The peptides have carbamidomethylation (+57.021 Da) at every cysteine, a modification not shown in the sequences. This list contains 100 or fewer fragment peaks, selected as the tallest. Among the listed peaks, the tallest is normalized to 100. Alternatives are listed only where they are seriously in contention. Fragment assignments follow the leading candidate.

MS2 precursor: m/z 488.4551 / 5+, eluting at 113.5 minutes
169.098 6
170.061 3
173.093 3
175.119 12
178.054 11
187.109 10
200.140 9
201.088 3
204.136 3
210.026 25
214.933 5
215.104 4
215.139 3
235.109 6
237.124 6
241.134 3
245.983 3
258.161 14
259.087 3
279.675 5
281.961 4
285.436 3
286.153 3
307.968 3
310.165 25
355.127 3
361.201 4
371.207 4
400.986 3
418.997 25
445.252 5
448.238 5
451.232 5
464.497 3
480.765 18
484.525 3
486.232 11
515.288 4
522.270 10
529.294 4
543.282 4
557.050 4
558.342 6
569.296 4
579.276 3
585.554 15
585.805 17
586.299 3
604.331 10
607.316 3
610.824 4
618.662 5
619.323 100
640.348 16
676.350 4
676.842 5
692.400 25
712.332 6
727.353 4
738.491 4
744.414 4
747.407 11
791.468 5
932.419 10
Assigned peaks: 169.098 is int PA, 175.119 is y1, 187.109 is a2, 200.140 is int AK, 215.104 is b2, 286.153 is y2-H2O, 310.165 is y5 2+, 371.207 is int DVR, 445.252 is y8 2+, 451.232 is y3, 480.765 is y9 2+, 486.232 is int DVRD, 522.270 is y4, 543.282 is y15 3+, 586.299 is y16 3+, 607.316 is b17 3+, 618.662 is y17 3+, 619.323 is y5, 640.348 is y12 2+, 747.407 is y6
Top hit: VDVRDPEGYKGYVAAAKPAFER (prob. 0.99)
Modifications: none
Formula: C110H168N30O33
Monoisotopic mass: 2437.2390 Da
Precursor neutral mass: 2437.239 Da

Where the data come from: The proteins underwent trypsin digestion. The mass spectrometer used for acquisition was Q Exactive.